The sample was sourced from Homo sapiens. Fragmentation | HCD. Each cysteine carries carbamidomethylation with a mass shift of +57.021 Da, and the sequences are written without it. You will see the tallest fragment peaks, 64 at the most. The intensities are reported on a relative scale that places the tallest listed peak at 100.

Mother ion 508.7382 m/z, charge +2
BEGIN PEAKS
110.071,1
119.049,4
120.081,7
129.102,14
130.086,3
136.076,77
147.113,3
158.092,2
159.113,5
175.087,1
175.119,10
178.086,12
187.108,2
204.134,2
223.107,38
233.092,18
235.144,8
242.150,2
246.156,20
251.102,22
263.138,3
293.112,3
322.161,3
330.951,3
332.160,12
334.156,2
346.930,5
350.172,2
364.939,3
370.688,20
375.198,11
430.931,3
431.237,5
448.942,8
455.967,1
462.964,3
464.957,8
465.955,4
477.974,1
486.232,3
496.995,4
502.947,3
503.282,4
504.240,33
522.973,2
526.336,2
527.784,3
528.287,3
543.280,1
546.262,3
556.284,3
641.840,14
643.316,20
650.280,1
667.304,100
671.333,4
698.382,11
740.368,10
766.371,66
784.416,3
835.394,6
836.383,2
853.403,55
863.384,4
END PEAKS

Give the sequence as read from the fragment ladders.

The precursor at m/z 508.7382 with charge 2+ has a neutral mass of 1015.462 Da.

Here is the y series, read from the C-terminus and starting from water plus a proton (19.018):
y1 175.119: +156.101 = R
y2 246.156: +71.037 = A
y3 375.198: +129.042 = E
y4 504.240: +129.042 = E
y5 667.304: +163.064 = Y
y6 766.371: +99.067 = V
y7 853.403: +87.032 = S
What remains between the final y ion and the whole peptide (MH+)? 163.07 = Y

The b series is read from the N-terminus and starts from a proton (1.007):
b2 251.102: +250.095 = a gap that could be S + Y
b3 350.172: +99.070 = V

The peptide in the match is YSVYEEAR, at 1015.461 Da by calculation.

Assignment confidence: 0.99
Ion assignments: Y immonium = 136.076, y1-NH3 = 158.092, int(SV-CO) = 159.113, y1 = 175.119, int(SV) = 187.108, a2 = 223.107, b2-H2O = 233.092, int(VY-CO) = 235.144, y2 = 246.156, b2 = 251.102, int(VY) = 263.138, int(YE) = 293.112, b3-H2O = 332.160, y5++ = 334.156, b3 = 350.172, y3 = 375.198, y4-H2O = 486.232, y4 = 504.240, y5-NH3 = 650.280, y5 = 667.304, y6 = 766.371, y7-H2O = 835.394, y7-NH3 = 836.383, y7 = 853.403